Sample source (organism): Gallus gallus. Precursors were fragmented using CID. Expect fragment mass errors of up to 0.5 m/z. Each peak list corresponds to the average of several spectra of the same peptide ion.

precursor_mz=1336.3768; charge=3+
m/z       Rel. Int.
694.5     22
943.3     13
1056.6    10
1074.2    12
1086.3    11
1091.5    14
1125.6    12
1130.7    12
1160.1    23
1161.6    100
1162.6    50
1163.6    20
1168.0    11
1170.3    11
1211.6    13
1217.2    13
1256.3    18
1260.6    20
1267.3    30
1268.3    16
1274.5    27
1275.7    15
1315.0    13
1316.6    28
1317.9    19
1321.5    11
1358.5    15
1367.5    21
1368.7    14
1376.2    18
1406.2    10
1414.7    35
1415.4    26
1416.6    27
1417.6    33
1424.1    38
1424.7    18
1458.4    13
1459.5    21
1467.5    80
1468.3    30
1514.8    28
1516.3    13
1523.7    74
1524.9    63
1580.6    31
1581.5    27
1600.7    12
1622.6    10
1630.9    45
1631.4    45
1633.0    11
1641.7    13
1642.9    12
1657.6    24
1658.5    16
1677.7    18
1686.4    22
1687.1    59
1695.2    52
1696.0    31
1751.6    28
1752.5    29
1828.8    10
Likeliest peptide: DLNYIQTLLTVSLTLHLLQADEHTLPIAADLMTSSR (90%)
Modified residues: none
Elemental formula: C177H292N46O57S
Theoretical neutral mass: 4006.1085 Da
Species: Gallus gallus
Fragment assignments: y11 = 1161.6; y27++ = 1467.5; y28++ = 1523.7; y31++ = 1695.2; y11 13C = 1162.6; y30++ = 1630.9; b25++ = 1424.1; b25-H2O++ = 1414.7; y29++ = 1580.6; y23++ = 1267.3; y32++ = 1751.6; y28-H2O++ = 1514.8; b23++ = 1316.6; y12 or b11 = 1274.5; y26++ = 1416.6; b30++ = 1657.6; y21++ = 1160.1; y25++ or b24++ = 1367.5; y34+++ = 1260.6; y20++ = 1091.5; y15 = 1641.7; b8-H2O = 943.3; y32+++ = 1168.0